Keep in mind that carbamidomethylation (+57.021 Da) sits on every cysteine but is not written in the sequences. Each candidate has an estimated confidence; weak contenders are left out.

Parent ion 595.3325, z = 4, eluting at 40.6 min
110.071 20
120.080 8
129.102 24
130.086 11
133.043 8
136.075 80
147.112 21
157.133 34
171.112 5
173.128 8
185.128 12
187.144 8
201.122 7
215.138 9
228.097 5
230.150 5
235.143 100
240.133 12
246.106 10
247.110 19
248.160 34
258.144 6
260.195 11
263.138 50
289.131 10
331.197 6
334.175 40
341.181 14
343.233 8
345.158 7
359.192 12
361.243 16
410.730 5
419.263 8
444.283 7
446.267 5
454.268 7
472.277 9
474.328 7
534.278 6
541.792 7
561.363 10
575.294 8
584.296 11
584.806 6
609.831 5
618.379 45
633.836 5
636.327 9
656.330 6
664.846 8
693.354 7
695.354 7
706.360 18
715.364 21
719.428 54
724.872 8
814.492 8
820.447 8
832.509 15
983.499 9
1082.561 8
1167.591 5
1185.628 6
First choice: YVAICKPLHYTTVLTGSLITK (prob. 0.99)
PTMs: only the fixed ones
Formula: C110H180N26O30S
Calculated monoisotopic mass: 2377.3079 Da
Error: -3.0 ppm
Explained intensity: 75%
Observed mass: 2377.301 Da
Peak identities: {"147.112": "y1", "248.160": "y2", "361.243": "y3", "474.328": "y4", "561.363": "y5", "618.379": "y6", "719.428": "y7", "832.509": "y8", "263.138": "b2", "334.175": "b3", "541.792": "b9 2+", "129.102": "y1-H2O", "130.086": "y1-NH3", "230.150": "y2-H2O", "343.233": "y3-H2O", "359.192": "b6-H2O 2+", "664.846": "b11-H2O 2+", "715.364": "b12-H2O 2+", "235.143": "a2", "157.133": "int AI-CO", "171.112": "int VA", "173.128": "int TV-CO", "185.128": "int AI", "187.144": "int LT-CO", "201.122": "int TV", "215.138": "int LT", "228.097": "int TGS-H2O", "240.133": "int GSL-H2O", "246.106": "int TGS", "258.144": "int GSL", "289.131": "int CK", "345.158": "int AIC", "110.071": "Imm-H", "133.043": "Imm-C(cam)", "136.075": "Imm-Y"}

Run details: Conditions of this sample: run type: standard. Fragmented by HCD. These are synthetic peptides, not a digest.